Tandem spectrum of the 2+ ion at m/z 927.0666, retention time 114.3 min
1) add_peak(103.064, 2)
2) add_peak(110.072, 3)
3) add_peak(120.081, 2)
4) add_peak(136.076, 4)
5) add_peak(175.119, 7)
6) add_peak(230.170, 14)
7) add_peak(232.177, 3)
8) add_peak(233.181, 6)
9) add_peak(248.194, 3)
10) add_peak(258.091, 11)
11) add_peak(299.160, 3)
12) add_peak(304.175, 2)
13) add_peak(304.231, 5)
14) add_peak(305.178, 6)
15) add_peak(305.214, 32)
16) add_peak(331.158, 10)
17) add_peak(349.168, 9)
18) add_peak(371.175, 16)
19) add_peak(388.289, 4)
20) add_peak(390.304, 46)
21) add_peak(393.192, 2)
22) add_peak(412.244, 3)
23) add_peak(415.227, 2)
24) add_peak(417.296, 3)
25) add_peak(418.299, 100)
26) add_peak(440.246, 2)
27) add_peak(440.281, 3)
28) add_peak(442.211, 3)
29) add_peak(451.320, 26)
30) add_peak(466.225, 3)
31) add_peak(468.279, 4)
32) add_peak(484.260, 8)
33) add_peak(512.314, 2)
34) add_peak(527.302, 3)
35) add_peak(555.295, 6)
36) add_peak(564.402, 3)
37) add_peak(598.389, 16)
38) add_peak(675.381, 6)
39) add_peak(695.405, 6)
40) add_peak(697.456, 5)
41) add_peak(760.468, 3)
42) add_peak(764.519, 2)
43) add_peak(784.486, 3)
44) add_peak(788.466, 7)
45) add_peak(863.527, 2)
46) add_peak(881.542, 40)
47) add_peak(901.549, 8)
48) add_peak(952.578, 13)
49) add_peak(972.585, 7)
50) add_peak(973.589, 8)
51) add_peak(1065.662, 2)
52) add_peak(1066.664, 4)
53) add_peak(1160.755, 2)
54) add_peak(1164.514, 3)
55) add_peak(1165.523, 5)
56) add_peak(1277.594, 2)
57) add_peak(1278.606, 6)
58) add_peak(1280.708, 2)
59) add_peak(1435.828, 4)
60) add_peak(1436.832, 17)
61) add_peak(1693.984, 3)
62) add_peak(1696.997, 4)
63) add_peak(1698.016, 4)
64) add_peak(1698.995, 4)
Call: (tmtpro)-IPC(cam)LLAPSVFK(tmtpro)
Estimated confidence: 0.99
Chemical formula: C75[13C]14H147N15[15N]4O20S | Theoretical neutral mass: 1852.1142 Da | Precursor mass error: +2.4 ppm | Bond coverage: 9 of 10 | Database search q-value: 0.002 | Protein match: Protein BANP (BANP, Q8N9N5) | Position in protein: 433-443 | Measured neutral mass: 1852.119 Da | Order taken from the database: P2-C3
Fragment matches:
418.299: b1
390.304: a1
881.542: y5
305.214: tag ion
451.320: y1
598.389: y2
371.175: int PC(cam)L
952.578: y6
258.091: int PC(cam)
973.589: b6 isotope
901.549: b5
484.260: int PC(cam)LL
788.466: b4
972.585: b6
555.295: int PC(cam)LLA
675.381: b3
697.456: y3
1435.828: y10
468.279: y6-NH3++
784.486: y4
760.468: a4
120.081: imm F
863.527: y5-H2O
1065.662: y7

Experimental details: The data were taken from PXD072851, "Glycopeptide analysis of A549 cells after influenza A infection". Recorded for this sample: organism: Homo sapiens; influenza A virus; strain: A549; material: cells; fraction: F14. Protein digestion was performed with trypsin. Fragmented using HCD.